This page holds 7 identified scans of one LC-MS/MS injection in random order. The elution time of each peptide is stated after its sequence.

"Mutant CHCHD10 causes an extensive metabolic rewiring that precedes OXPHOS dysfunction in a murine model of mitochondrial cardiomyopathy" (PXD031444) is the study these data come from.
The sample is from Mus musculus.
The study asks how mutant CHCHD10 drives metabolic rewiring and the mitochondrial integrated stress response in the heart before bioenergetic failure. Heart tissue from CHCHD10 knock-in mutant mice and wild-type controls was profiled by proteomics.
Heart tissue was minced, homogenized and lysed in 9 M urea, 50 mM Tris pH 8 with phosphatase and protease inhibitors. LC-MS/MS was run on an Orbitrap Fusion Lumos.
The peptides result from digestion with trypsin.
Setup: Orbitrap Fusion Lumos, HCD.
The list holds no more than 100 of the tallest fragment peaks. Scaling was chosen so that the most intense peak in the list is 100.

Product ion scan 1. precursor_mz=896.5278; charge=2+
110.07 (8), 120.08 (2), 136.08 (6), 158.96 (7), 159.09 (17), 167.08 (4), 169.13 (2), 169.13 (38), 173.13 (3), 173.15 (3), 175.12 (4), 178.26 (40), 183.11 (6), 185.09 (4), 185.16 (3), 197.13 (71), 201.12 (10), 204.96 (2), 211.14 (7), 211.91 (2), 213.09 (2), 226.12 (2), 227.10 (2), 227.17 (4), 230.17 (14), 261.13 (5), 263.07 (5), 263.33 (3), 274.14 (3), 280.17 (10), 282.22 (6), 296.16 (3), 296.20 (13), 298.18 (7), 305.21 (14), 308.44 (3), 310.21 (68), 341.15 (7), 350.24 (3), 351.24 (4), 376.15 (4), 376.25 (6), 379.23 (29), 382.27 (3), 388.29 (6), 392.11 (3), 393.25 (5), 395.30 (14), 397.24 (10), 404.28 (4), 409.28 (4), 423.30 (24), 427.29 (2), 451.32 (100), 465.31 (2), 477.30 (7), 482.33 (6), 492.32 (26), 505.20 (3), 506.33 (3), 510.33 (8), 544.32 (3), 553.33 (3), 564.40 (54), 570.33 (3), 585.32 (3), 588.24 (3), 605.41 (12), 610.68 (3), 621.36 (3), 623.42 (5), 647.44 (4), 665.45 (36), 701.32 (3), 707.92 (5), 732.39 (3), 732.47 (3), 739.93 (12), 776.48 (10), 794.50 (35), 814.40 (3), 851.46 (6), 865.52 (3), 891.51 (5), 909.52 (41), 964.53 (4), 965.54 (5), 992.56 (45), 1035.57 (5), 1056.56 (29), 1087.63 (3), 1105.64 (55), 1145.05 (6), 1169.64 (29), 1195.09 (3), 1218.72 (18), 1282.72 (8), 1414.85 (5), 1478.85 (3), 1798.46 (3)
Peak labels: y1 +K[+304.2071] at 451.32 | y2 +L at 564.40 | y3 +T at 665.45 | y4 +E at 794.50 | y5 +D at 909.52 | y6 +M[+15.9949] at 1056.56 | y7 +L at 1169.64 | y7++ at 585.32 | y8 +I at 1282.72 | y10 +PV at 1478.85 | y10++ at 739.93 | b2 +IS at 201.12 | b5 +LPV at 510.33 | b6 +I at 623.42 | y3-H2O at 647.44 | y4-H2O at 776.48 | y5-H2O at 891.51 | y6-CH4SO at 992.56 | y7-CH4SO at 1105.64 | y7-CH4SO++ at 553.33 | y8-CH4SO at 1218.72 | y10-CH4SO at 1414.85 | y10-CH4SO++ at 707.92 | b2-H2O at 183.11 | b3-H2O at 296.20 | b4-H2O at 393.25 | b5-H2O at 492.32 | b6-H2O at 605.41 | b8-H2O at 865.52 | a2 at 173.13 | a5 at 482.33 | internal-SLP-H2O at 280.17 | internal-SLP at 298.18 | internal-LPV at 310.21 | internal-LM[+15.9949]D at 376.15 | internal-M[+15.9949]DE at 392.11 | internal-SLPV at 397.24 | internal-LPVI at 423.30 | internal-LM[+15.9949]DE at 505.20 | internal-PVILM[+15.9949] at 570.33 | whole tag at 305.21
Candidate: ISLPVILM[+15.9949]DETLK[+304.2071] - 99%
Elution time: 90.1 minutes

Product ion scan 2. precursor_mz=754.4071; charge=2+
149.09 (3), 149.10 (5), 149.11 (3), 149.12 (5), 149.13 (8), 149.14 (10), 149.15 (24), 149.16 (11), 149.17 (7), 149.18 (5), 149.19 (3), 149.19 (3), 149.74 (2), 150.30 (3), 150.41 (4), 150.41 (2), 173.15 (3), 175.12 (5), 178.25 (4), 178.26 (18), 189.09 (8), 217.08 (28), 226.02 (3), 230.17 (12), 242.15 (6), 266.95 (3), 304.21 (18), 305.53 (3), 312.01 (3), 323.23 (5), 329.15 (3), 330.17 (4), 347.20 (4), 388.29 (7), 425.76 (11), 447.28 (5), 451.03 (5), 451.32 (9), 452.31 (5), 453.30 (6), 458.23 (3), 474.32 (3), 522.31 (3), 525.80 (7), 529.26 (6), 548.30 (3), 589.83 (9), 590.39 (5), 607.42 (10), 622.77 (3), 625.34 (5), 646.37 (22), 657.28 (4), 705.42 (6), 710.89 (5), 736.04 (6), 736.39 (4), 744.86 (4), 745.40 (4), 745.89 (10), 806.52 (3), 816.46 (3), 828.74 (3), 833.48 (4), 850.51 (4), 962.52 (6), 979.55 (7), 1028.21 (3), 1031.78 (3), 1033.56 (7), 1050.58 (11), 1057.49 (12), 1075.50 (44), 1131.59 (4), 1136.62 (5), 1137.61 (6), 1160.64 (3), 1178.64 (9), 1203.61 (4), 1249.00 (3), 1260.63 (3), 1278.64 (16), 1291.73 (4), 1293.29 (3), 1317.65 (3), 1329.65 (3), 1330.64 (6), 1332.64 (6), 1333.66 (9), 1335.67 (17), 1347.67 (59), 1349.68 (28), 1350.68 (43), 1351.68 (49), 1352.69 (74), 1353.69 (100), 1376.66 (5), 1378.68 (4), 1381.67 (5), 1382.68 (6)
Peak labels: y1 +K[+304.2071] at 451.32 | y2 +R at 607.42 | y4 +QD at 850.51 | y5 +E at 979.55 | y6 +A at 1050.58 | y6++ at 525.80 | y7 +Q at 1178.64 | y7++ at 589.83 | y8 +I at 1291.73 | y8++ at 646.37 | y9++ +E at 710.89 | b2 +SE at 217.08 | b3 +I at 330.17 | b4 +Q at 458.23 | b5 +A at 529.26 | b9 at 1057.49 | y2-NH3 at 590.39 | y3-NH3 at 705.42 | y4-NH3 at 833.48 | y5-NH3 at 962.52 | y6-NH3 at 1033.56 | y7-H2O at 1160.64 | a2 at 189.09 | p-H2O++ at 745.40 | p-NH3++ at 745.89 | internal-QAE at 329.15
Candidate: SEIQAEQDRK[+304.2071] - 99%
Elution time: 11.6 minutes

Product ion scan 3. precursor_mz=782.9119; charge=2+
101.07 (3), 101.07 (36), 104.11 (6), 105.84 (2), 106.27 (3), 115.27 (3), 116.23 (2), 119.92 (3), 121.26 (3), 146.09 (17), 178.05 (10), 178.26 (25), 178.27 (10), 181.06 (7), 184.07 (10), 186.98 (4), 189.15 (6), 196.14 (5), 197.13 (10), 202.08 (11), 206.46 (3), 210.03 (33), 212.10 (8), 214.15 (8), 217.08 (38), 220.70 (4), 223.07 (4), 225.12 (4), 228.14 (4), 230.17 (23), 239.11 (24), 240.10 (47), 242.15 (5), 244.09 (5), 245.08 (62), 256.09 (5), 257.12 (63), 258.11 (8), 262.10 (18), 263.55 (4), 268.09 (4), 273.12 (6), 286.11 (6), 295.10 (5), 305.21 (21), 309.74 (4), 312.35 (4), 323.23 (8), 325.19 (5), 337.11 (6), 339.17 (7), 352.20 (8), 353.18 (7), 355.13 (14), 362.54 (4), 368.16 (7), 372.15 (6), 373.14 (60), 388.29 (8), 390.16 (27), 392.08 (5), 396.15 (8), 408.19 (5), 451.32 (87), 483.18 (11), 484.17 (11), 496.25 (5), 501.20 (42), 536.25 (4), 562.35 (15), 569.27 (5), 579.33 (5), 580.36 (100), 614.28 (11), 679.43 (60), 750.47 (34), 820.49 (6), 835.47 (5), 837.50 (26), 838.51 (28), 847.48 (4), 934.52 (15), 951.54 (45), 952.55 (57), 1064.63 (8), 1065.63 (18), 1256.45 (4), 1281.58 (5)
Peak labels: y1 +K[+304.2071] at 451.32 | y2 +E at 580.36 | y3 +V at 679.43 | y4 +A at 750.47 | y5 +S at 837.50 | y6 +N at 951.54 | y7 +I at 1064.63 | b2 +DE at 245.08 | b3 +Q at 373.14 | b4 +Q at 501.20 | b5 +I at 614.28 | y2-H2O at 562.35 | y6-NH3 at 934.52 | b3-H2O at 355.13 | b4-H2O at 483.18 | b4-NH3 at 484.17 | a2 at 217.08 | internal-NS-H2O at 184.07 | internal-NS at 202.08 | internal-QI-CO at 214.15 | internal-IN at 228.14 | internal-EQ-H2O at 240.10 | internal-QI at 242.15 | internal-QQ at 257.12 | internal-EQ at 258.11 | internal-NSA at 273.12 | imm Q at 101.07 | whole tag at 305.21 | y5 iso1 at 838.51
Candidate: DEQQINSAVEK[+304.2071] - 99%
Elution time: 25.1 minutes

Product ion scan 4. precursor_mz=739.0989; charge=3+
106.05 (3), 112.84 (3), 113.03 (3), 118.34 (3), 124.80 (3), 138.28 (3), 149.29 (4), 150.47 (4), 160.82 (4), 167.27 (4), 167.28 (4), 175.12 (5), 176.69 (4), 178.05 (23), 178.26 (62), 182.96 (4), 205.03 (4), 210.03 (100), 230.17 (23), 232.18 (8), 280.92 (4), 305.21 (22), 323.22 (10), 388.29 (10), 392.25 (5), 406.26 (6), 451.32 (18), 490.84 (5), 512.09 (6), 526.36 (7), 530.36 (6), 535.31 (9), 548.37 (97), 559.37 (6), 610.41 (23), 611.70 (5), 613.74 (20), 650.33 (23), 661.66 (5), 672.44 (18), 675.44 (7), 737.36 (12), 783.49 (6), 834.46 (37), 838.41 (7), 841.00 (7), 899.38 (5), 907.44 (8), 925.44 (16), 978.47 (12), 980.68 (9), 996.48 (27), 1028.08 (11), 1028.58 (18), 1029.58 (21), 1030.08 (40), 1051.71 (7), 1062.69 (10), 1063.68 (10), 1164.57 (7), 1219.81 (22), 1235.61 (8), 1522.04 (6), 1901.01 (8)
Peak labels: y1 +K[+304.2071] at 451.32 | y2 +P at 548.37 | y3 +K[+304.2071] at 980.68 | y3++ at 490.84 | y4 +A at 1051.71 | y4++ at 526.36 | y6 +PA at 1219.81 | y6++ at 610.41 | y10++ at 783.49 | y11++ +N[+0.9840] at 841.00 | b1 +[+304.2071]-T at 406.26 | b2 +E at 535.31 | b3 +N[+0.9840] at 650.33 | b4 +S at 737.36 | b5 +T at 838.41 | b6 +S at 925.44 | b7 +A at 996.48 | b9 +PA at 1164.57 | b10 +A at 1235.61 | b11++ +K[+304.2071] at 834.46 | y2-H2O at 530.36 | b6-H2O at 907.44 | b7-H2O at 978.47 | internal-PAAK[+304.2071] at 672.44 | whole tag at 305.21
Candidate: [+304.2071]-TEN[+0.9840]STSAPAAK[+304.2071]PK[+304.2071] - 99%
Elution time: 24.5 minutes

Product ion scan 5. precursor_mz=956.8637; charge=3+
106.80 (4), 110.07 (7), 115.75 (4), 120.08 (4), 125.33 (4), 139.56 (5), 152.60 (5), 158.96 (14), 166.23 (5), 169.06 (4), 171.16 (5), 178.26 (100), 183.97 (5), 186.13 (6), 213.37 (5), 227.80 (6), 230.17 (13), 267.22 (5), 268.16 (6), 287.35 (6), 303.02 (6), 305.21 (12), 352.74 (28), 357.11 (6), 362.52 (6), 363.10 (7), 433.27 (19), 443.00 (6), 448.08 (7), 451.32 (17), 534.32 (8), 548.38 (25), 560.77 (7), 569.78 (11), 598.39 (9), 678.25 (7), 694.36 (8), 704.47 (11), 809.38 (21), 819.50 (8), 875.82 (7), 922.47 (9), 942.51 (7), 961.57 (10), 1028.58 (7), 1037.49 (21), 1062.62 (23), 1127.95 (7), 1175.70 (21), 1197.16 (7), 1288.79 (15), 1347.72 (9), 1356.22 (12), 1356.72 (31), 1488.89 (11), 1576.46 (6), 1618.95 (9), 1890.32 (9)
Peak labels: y1 +K[+304.2071] at 451.32 | y2 +P at 548.38 | y3 +R at 704.47 | y3++ at 352.74 | y4 +D at 819.50 | y6 +AA at 961.57 | y7 +T at 1062.62 | y8 +L at 1175.70 | y9 +L at 1288.79 | y11 +SL at 1488.89 | b1 +[+304.2071]-Q at 433.27 | b2 +T at 534.32 | b3 +C[+57.0215] at 694.36 | b4 +D at 809.38 | b5 +L at 922.47 | b6 +D at 1037.49 | whole tag at 305.21
Candidate: [+304.2071]-QTC[+57.0215]DLDTLESLLLTAADRPK[+304.2071] - 99%
Elution time: 108.0 minutes

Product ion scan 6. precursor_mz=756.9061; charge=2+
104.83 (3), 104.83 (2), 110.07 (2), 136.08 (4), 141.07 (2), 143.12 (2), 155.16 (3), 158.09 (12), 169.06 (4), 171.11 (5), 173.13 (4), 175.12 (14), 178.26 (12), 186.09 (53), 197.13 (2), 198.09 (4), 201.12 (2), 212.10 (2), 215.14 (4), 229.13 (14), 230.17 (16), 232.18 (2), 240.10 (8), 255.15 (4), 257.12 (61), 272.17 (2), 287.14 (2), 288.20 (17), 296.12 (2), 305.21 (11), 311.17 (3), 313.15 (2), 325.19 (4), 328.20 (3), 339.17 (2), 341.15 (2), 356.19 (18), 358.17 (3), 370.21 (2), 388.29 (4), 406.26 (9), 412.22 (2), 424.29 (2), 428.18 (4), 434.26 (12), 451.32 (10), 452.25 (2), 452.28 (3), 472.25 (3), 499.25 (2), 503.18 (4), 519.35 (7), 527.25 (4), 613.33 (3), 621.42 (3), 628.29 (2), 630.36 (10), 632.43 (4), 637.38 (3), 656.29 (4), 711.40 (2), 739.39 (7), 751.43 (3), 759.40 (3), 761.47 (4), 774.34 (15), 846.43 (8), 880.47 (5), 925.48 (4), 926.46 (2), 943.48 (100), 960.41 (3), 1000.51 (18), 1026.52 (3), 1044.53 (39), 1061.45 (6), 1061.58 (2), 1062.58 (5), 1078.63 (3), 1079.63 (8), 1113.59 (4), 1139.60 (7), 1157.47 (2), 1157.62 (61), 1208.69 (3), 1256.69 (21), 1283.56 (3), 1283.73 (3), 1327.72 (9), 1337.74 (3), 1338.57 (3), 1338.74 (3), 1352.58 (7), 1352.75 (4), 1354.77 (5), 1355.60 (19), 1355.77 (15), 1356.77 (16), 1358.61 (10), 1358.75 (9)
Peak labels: y1 +R at 175.12 | y2 +I at 288.20 | y5 +NVE at 630.36 | y6 +E at 759.40 | y7 +S at 846.43 | y8 +P at 943.48 | y8++ at 472.25 | y9 +T at 1044.53 | y10 +L at 1157.62 | y11 +V at 1256.69 | y12 +A at 1327.72 | b2 +NA at 186.09 | b3 +A at 257.12 | b4 +V at 356.19 | y5-NH3 at 613.33 | y8-H2O at 925.48 | y8-NH3 at 926.46 | y9-H2O at 1026.52 | y10-H2O at 1139.60 | b2-NH3 at 169.06 | b3-NH3 at 240.10 | b4-NH3 at 339.17 | b5-NH3 at 452.25 | a2 at 158.09 | a3 at 229.13 | a4 at 328.20 | internal-AV-CO at 143.12 | internal-AV at 171.11 | internal-LT-H2O at 197.13 | internal-LT at 215.14 | internal-PSEN at 428.18 | internal-PSENV at 527.25 | internal-PSENVE at 656.29
Candidate: NAAVLTPSENVEIR - 99%
Elution time: 40.0 minutes

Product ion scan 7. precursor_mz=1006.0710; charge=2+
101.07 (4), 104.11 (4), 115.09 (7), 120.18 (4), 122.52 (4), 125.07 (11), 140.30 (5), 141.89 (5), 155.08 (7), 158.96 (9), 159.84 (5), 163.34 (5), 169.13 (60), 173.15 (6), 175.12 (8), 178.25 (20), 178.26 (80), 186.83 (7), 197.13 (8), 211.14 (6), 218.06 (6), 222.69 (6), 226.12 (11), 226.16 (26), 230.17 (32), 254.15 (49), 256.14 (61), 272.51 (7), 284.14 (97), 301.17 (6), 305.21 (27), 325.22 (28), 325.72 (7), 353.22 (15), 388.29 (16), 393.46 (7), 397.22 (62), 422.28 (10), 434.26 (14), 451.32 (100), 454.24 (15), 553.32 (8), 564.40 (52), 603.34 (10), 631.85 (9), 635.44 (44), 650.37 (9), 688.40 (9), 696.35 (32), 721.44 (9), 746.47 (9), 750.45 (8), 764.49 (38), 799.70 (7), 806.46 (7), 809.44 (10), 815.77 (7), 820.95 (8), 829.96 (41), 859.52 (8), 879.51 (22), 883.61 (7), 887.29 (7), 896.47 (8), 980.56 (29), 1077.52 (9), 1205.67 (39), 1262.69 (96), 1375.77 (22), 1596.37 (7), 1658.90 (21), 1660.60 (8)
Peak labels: y1 +K[+304.2071] at 451.32 | y2 +I at 564.40 | y3 +A at 635.44 | y4 +E at 764.49 | y5 +D at 879.51 | y6 +T at 980.56 | y8 +PQ at 1205.67 | y8++ at 603.34 | y9 +G at 1262.69 | y9++ at 631.85 | y10 +L at 1375.77 | y10++ at 688.40 | y12 +PW at 1658.90 | y12++ at 829.96 | b3 +VGP at 254.15 | b4 +V at 353.22 | b8 at 806.46 | y4-H2O at 746.47 | y12-H2O++ at 820.95 | a3 at 226.16 | a4 at 325.22 | internal-GP at 155.08 | internal-PV-CO at 169.13 | internal-PV at 197.13 | internal-PQ at 226.12 | internal-PW-CO at 256.14 | internal-PW at 284.14 | internal-PWL at 397.22 | internal-PWLG at 454.24 | internal-PVPWLG at 650.37 | imm Q at 101.07 | whole tag at 305.21
Candidate: VGPVPWLGPQTDEAIK[+304.2071] - 90%
Elution time: 77.7 minutes